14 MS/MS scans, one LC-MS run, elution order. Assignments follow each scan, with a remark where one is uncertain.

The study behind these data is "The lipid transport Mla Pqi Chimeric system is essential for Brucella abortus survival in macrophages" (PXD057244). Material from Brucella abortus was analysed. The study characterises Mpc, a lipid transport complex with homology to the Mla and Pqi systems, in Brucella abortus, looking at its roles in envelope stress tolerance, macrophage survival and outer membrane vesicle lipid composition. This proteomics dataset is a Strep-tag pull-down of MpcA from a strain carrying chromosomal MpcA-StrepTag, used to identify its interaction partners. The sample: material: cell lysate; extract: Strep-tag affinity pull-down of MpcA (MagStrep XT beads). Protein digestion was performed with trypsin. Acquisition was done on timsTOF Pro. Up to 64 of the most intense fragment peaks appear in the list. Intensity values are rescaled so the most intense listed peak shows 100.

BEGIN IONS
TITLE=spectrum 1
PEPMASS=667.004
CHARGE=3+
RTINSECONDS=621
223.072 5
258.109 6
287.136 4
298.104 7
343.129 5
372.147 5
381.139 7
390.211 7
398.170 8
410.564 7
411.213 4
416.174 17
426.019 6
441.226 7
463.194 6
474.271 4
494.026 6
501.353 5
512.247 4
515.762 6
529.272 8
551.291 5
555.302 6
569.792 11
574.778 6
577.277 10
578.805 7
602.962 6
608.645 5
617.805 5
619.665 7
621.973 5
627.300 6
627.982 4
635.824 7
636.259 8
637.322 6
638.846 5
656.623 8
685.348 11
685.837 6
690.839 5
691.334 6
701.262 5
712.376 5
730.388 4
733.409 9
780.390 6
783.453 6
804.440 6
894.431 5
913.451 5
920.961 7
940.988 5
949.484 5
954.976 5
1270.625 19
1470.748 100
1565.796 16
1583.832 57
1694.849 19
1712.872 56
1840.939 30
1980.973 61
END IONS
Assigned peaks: y7 (733.409); y8 (804.440); y11++ (578.805); y12 (1270.625); y12++ (635.824); y13++ (685.348); y14 (1470.748); y15 (1583.832); y16 (1712.872); y17 (1840.939); y17++ (920.961); y18++ (949.484); b3 (287.136); b4 (416.174); b5 (529.272); y11-H2O++ (569.792); y12-NH3++ (627.300); y15-H2O (1565.796); y16-H2O (1694.849); b4-H2O (398.170); b5-NH3 (512.247); int. QE (258.109)
Call: TGQELTVNQSHAGSSKQAR, 99%
Molecular formula: C80H135N29O31
Calculated monoisotopic mass: 1997.9879 Da
Explained intensity: 59%
Measured neutral mass: 1997.990 Da

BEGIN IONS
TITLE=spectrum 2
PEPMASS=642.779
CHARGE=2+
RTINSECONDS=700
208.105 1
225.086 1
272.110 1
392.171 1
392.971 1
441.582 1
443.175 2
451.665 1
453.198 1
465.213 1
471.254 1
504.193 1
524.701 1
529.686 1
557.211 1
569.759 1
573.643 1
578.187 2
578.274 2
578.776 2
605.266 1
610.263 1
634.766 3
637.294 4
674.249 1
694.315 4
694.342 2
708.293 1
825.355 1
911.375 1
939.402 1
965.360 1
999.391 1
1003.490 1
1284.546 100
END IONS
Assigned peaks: y5 (637.294); y6 (694.315); y7 (825.355); y8 (939.402); b4-NH3 (443.175); p (1284.546)
Call: KGC(+57.02)NMGPDSYR, 90%
Molecular formula: C51H81N17O18S2
Calculated monoisotopic mass: 1283.5387 Da
Explained intensity: 75%
Measured neutral mass: 1283.543 Da

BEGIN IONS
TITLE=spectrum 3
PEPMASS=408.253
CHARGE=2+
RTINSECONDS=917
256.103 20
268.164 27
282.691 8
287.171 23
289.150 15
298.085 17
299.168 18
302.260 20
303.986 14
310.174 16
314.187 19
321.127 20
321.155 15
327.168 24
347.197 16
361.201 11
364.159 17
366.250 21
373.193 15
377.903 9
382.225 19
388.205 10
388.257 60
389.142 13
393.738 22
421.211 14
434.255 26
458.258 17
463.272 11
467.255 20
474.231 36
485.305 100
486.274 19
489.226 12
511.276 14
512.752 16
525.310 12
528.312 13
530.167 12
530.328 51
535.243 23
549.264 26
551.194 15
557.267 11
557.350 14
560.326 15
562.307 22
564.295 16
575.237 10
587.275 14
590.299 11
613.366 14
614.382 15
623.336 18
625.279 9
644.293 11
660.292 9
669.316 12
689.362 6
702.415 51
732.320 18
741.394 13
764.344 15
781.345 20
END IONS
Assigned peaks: y4 (388.257); y6 (530.328); y8 (702.415); y7-H2O (613.366); b3-H2O (268.164)
Call: IATAAAGIK, 90%
Molecular formula: C36H66N10O11
Calculated monoisotopic mass: 814.4913 Da
Explained intensity: 17%
Measured neutral mass: 814.491 Da

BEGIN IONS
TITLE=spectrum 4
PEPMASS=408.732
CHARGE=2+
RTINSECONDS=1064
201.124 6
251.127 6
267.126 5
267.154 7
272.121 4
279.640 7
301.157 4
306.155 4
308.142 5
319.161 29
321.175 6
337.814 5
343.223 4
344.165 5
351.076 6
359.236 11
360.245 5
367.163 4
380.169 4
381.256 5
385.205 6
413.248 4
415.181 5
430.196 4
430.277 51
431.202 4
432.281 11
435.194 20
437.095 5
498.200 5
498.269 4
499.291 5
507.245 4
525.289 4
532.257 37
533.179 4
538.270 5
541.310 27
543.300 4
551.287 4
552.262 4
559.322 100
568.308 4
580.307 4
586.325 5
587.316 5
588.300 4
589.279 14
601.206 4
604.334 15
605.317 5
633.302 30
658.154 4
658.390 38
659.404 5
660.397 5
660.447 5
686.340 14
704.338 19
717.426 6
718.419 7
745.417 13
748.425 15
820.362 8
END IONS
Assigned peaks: y3 (359.236); y4 (430.277); y5 (559.322); y6 (658.390); y7 (745.417); y4-NH3 (413.248); y5-H2O (541.310); int. EAAL (385.205)
Call: ASVEAALR, 99%
Molecular formula: C34H61N11O12
Calculated monoisotopic mass: 815.4501 Da
Explained intensity: 37%
Measured neutral mass: 815.449 Da

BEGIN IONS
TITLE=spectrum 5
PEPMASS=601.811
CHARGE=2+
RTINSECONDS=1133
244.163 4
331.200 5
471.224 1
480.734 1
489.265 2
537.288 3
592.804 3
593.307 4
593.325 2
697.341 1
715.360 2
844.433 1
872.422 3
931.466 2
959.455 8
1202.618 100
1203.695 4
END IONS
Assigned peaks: y2 (244.163); y3 (331.200); y5 (489.265); y9++ (537.288); b7 (872.422); b8 (959.455); b8-H2O++ (471.224); a7 (844.433); a8 (931.466); p-H2O++ (592.804); p (1202.618); p-H2O++ isotope (593.307)
Call: EREWISASPK, 90%
Molecular formula: C53H83N15O17
Calculated monoisotopic mass: 1201.6091 Da
Explained intensity: 94%
Measured neutral mass: 1201.607 Da

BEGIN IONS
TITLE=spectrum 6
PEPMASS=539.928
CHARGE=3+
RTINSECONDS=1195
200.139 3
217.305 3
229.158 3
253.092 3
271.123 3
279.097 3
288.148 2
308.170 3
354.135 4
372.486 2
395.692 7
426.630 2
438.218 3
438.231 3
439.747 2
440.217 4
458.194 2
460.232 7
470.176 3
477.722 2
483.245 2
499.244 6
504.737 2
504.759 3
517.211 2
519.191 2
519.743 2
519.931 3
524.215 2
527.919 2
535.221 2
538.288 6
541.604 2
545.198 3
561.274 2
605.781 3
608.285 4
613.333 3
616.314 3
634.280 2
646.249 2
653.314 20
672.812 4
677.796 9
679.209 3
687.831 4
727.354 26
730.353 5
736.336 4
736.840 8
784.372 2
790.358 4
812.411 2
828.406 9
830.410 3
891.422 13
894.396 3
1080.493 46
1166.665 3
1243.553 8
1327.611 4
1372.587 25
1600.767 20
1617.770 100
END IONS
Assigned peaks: y4 (538.288); y5 (653.314); y6++ (395.692); y7 (891.422); b2 (288.148); b4 (499.244); b6 (727.354); b7 (828.406); b9 (1080.493); b10 (1243.553); b11 (1372.587); b12++ (736.336); y2-NH3 (229.158); y10-H2O++ (608.285); b2-NH3 (271.123); b11-H2O++ (677.796); p (1617.770); int. HD (253.092); int. DY (279.097); int. PNID (440.217); int. HDYE (545.198)
Call: MRPNIDTHDYEVK, 99%
Molecular formula: C69H108N20O23S
Calculated monoisotopic mass: 1616.7617 Da
Explained intensity: 68%
Measured neutral mass: 1616.762 Da

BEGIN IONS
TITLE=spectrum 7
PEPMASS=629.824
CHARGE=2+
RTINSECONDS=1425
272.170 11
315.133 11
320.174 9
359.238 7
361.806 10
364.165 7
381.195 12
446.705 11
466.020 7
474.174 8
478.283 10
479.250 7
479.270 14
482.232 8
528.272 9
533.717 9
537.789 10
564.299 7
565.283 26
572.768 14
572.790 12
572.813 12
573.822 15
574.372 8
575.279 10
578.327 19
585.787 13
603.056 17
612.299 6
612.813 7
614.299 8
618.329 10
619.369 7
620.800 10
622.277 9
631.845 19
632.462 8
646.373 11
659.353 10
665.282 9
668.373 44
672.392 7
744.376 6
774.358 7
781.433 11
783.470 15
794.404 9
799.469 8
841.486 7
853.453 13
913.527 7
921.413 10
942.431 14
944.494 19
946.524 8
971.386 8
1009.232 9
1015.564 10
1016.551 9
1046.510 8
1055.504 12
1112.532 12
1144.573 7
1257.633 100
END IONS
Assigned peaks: y6 (668.373); y9 (1015.564); b3 (315.133); b9 (1055.504); b10 (1112.532)
Call: DQAYLHEVVGK, 90%
Molecular formula: C56H87N15O18
Calculated monoisotopic mass: 1257.6354 Da
Explained intensity: 11%
Measured neutral mass: 1257.633 Da

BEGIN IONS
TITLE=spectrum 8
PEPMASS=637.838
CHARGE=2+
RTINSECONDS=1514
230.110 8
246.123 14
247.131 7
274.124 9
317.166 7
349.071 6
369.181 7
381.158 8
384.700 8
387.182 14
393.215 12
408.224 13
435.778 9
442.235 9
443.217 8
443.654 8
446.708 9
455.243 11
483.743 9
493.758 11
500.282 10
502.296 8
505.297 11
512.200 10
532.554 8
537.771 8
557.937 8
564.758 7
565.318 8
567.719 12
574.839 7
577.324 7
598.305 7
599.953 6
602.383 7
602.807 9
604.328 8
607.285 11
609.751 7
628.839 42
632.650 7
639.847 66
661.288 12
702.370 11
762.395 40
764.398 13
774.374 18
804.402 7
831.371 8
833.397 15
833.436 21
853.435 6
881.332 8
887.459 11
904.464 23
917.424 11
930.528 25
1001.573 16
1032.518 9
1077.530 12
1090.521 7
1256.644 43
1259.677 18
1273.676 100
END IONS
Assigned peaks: y6 (604.328); y8 (762.395); y9 (833.436); y10 (904.464); y12 (1090.521); b5 (442.235); y10-NH3 (887.459); p-H2O++ (628.839)
Call: ALDAAATGGVAAMR, 90%
Molecular formula: C52H91N17O18S
Calculated monoisotopic mass: 1273.6449 Da
Explained intensity: 18%
Measured neutral mass: 1273.661 Da

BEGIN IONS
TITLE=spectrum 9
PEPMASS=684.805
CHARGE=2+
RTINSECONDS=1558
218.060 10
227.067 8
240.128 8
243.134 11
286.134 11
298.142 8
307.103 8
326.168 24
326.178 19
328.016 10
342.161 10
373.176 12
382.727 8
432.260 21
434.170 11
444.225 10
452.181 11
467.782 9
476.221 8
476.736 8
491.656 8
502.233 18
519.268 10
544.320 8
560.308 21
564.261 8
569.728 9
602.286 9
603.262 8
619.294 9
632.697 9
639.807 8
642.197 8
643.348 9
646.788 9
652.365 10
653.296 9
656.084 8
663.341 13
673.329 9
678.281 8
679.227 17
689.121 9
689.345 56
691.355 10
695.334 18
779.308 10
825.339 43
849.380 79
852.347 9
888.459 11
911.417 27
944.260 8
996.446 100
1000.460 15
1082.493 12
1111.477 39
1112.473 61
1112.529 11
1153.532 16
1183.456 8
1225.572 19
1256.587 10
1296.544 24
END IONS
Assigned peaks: y5 (560.308); y6 (689.345); y7 (849.380); y8 (996.446); y9 (1111.477); b4 (373.176); b5-H2O (502.233)
Call: GSIDFC(+57.02)EENVAK, 90%
Molecular formula: C57H89N15O22S
Calculated monoisotopic mass: 1367.6027 Da
Explained intensity: 31%
Measured neutral mass: 1367.595 Da

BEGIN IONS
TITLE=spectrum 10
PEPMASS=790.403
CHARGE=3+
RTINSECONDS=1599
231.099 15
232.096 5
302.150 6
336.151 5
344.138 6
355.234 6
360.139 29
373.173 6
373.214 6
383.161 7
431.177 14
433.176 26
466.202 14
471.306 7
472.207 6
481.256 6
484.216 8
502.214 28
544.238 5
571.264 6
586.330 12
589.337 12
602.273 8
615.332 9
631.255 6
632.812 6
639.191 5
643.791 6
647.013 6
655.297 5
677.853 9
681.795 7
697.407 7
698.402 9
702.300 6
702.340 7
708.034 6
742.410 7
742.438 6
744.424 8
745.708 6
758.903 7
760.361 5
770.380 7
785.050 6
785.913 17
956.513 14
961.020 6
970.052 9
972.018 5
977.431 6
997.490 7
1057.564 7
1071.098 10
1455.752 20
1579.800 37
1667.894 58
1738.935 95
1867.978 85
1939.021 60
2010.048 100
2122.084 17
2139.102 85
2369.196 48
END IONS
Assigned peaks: y4 (471.306); y6 (697.407); y12++ (677.853); y13 (1455.752); y15 (1667.894); y16 (1738.935); y17 (1867.978); y18 (1939.021); y19 (2010.048); y20 (2139.102); b2 (231.099); b3 (360.139); b4 (431.177); b5 (502.214); b6 (631.255); b7 (702.300); y18-H2O++ (961.020); y20-NH3 (2122.084); b10-H2O (997.490); p (2369.196); int. TAEA (373.173)
Call: TEEAAEAVITAEAEEKPEKPAR, 90%
Molecular formula: C100H165N27O39
Calculated monoisotopic mass: 2368.1758 Da
Explained intensity: 66%
Measured neutral mass: 2368.187 Da

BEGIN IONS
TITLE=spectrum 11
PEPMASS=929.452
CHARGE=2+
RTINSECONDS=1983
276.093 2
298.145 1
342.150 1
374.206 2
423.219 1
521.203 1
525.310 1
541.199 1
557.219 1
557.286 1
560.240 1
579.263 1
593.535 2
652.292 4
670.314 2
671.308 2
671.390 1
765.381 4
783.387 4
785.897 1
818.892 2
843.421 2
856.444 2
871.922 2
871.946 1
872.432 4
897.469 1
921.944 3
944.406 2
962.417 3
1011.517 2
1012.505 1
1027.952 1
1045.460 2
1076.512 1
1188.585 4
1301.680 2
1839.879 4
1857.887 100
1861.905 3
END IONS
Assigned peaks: y9 (962.417); y11 (1188.585); y12 (1301.680); y16++ (843.421); y17++ (871.922); b6 (557.219); b7 (670.314); b8 (783.387); y9-H2O (944.406); b7-H2O (652.292); b8-H2O (765.381); p (1857.887)
Call: DGGPETILLDGDREGEGK, 90%
Molecular formula: C76H124N22O32
Calculated monoisotopic mass: 1856.8752 Da
Explained intensity: 73%
Measured neutral mass: 1856.889 Da

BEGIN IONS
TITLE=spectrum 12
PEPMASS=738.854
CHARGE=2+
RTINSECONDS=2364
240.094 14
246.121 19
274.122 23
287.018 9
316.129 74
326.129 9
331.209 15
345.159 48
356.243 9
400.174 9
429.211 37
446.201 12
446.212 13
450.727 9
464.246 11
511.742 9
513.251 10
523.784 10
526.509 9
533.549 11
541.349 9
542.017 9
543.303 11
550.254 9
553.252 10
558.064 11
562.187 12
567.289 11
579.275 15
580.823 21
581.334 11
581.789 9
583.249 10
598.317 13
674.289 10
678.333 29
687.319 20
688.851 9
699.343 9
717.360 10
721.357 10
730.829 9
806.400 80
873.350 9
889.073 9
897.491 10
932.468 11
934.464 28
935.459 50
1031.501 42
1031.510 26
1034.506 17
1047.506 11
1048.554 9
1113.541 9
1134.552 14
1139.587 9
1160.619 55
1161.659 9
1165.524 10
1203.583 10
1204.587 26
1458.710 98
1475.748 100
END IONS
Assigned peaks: y3 (331.209); y5 (541.349); y9 (1031.501); y11 (1203.583); b2 (274.122); b3 (345.159); b4 (446.212); y11-CH4SO (1139.587)
Call: C(+57.02)IATPDMM(+15.99)PLVGR, 50% or C(+57.02)IATPDM(+15.99)MPLVGR, 35%
Localization is not certain.
Measured neutral mass: 1475.693 Da
Likely co-fragmented peptide: WELLQQVDTSTR [z=2] - b2 (316.129); b3 (429.211); y4 (464.246); y5 (579.275); y7 (806.400); y8 (934.464)

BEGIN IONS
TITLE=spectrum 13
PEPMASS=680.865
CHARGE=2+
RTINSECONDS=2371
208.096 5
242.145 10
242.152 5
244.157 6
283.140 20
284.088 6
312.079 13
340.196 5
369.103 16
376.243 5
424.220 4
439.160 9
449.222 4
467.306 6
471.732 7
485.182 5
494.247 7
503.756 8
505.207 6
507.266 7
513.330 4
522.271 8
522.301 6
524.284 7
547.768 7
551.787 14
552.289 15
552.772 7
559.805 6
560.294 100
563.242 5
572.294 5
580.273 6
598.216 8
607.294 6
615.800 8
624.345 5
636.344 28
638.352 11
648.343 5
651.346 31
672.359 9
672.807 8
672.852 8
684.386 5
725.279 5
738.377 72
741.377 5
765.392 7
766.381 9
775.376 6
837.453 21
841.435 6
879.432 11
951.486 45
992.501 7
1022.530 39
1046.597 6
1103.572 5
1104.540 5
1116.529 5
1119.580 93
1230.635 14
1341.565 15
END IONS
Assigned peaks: y4 (522.301); y5 (651.346); y6 (738.377); y7 (837.453); y8 (951.486); y9 (1022.530); y10 (1119.580); y10++ (560.294); b2 (242.152); b5 (524.284); y10-NH3++ (551.787); y11-NH3++ (615.800); p-NH3++ (672.359); int. PAN (283.140); y10-NH3++ isotope (552.289)
Call: LQPANVSELFSR, 99%
Molecular formula: C60H97N17O19
Calculated monoisotopic mass: 1359.7147 Da
Explained intensity: 57%
Measured neutral mass: 1359.715 Da

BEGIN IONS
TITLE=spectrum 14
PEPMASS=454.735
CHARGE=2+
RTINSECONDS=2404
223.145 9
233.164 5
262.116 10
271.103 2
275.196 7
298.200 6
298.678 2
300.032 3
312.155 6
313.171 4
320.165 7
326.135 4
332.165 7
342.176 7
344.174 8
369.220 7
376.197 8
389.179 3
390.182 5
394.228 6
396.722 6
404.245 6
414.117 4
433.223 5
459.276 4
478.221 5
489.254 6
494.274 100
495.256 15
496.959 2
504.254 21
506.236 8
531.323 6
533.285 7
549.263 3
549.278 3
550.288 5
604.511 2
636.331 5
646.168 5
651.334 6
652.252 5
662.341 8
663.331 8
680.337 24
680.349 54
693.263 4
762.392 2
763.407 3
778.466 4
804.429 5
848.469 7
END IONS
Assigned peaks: y4 (494.274); y5 (680.349); y3-NH3 (376.197); y5-H2O (662.341); y5-NH3 (663.331); y5-NH3++ (332.165); int. WTFA (506.236)
Call: DLWTFAR, 80%
Measured neutral mass: 907.455 Da